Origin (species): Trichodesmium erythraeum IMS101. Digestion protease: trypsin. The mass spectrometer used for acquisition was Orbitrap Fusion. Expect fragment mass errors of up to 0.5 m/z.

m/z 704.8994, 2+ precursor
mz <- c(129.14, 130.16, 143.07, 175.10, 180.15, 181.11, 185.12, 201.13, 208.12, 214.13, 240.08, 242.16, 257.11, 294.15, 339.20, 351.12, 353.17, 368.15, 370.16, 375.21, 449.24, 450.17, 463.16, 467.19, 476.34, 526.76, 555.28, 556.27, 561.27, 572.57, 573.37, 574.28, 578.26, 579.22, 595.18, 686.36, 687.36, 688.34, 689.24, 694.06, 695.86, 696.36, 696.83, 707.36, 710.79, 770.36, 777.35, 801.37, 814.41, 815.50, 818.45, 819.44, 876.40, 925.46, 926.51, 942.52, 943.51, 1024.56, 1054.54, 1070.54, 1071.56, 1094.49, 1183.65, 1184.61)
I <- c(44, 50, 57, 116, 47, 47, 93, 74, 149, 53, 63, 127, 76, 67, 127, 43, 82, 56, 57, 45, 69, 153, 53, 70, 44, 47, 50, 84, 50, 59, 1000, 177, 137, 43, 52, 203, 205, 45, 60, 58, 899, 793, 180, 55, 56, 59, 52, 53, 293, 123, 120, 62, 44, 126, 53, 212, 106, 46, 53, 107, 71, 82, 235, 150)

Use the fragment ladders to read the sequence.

In neutral form, the 2+ precursor at m/z 704.8994 has a mass of 1407.784 Da.

y ladder (C-terminus first), start = water + proton (19.018):
y1 175.10: +156.08 = R
y3 375.21: +200.11 = perhaps A + E, or L/I + S, or T + V (order unknown)
y4 476.34: +101.13 = T
y5 573.37: +97.03 = P
y6 686.36: +112.99 = L/I
y7 814.41: +128.05 = K/Q
y8 942.52: +128.11 = K/Q
y9 1070.54: +128.02 = K/Q
y10 1183.65: +113.11 = L/I
Last y ion to MH+: 225.14 = perhaps K/Q + P (order unknown)

b ladder (N-terminus first), start = proton (1.007):
b(n) 339.20: +338.19 = an unread stretch
b(n) 467.19: +127.99 = K/Q
b(n) 595.18: +127.99 = K/Q

Putting the steps together: {225.14}L(K/Q)(K/Q)(K/Q)LPT{200.11}R. This is not a full sequence. Mass does not tell L from I, so L stands for either.

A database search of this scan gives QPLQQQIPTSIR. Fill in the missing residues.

The gap of 225.14 is QP, calculated 225.111.
The gap of 200.11 is SI, calculated 200.116.
Whole peptide: calculated 1407.783 Da, measured 1407.784.

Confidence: 99%
Assignments: y1 175.10; b2-H2O 208.12; b3 339.20; y3 375.21; b4-H2O 449.24; b4-NH3 450.17; b4 467.19; y4 476.34; y5-H2O 555.28; y5-NH3 556.27; y5 573.37; y5 M+1 574.28; b5-NH3 578.26; b5-NH3 M+1 579.22; b5 595.18; y6 686.36; precursor-H2O^2 695.86; y7 814.41; y7 M+1 815.50; b7-H2O 818.45; y8-NH3 925.46; y8-NH3 M+1 926.51; y8 942.52; y8 M+1 943.51; y9 1070.54; y9 M+1 1071.56; y10 1183.65; y10 M+1 1184.61